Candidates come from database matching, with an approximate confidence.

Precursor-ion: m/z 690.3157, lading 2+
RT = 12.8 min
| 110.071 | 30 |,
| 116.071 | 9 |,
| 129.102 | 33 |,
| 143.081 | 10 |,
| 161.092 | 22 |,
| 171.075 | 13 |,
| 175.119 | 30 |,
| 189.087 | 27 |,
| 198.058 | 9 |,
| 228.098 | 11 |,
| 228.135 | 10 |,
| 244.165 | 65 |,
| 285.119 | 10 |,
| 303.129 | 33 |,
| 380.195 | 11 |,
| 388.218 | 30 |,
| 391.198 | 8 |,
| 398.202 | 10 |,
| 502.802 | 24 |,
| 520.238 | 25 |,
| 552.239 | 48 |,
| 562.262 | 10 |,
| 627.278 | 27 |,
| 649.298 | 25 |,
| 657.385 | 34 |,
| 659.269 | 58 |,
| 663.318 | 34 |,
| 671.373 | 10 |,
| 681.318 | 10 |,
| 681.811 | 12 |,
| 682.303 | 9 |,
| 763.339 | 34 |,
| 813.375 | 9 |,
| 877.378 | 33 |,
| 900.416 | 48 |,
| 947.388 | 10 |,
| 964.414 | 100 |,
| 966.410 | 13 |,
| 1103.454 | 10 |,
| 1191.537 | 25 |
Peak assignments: 244.17 y2, 391.20 y3, 562.26 y5, 649.30 y6, 763.34 y7, 877.38 y8, 964.41 y9, 1191.54 y12, 189.09 b2, 303.13 b4, 129.10 y1-H2O, 900.42 y9-CH4SO, 947.39 y9-NH3, 171.08 b2-H2O, 228.10 b3-H2O, 285.12 b4-H2O, 398.20 b5-H2O, 161.09 a2, 228.14 internal-GGL
Top hit: STGGLSNNSNGM[Oxidation]PK
Certainty: 0.99
Formula: C53H90N18O23S
Theoretical neutral mass: 1378.6147 Da
Precursor mass error: +1.6 ppm
Matched intensity: 54%
Backbone bonds with an ion: 9 of 13
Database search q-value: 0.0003

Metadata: Digested with trypsin.